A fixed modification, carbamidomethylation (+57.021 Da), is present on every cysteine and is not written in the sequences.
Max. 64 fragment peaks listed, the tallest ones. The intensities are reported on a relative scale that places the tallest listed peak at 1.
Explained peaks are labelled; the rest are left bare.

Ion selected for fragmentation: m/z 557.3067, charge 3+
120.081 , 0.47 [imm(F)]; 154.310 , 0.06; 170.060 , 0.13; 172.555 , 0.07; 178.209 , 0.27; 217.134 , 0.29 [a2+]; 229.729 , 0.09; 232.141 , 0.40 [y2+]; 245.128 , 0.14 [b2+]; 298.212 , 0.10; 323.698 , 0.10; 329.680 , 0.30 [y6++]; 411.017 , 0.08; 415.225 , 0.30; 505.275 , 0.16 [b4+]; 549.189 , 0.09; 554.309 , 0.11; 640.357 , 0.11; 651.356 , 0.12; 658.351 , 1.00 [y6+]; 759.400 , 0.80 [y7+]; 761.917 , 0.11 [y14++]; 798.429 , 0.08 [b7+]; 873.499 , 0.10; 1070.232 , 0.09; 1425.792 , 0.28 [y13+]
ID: FPFLGVHITPTIDGR
Probability: 0.99
Could also be: none close
PTMs: none
Chemical formula: C79H120N20O20
Cleavages seen: 7 of 14
Protein: L-2-hydroxyglutarate dehydrogenase, mitochondrial (LOC113497247, A0A7E5VW01)
Residues: 292-306

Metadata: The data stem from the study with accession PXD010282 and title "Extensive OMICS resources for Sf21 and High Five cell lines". The study covers Spodoptera frugiperda and Trichoplusia ni. Sample conditions: strain: High Five; material: cells; extract: tryptic peptides, high pH reversed-phase prefractionated; method: MaxQuant Andromeda peak list, HCD FTMS. Proteins were proteolysed with trypsin. Note that fragments of known charge are reported as if singly charged.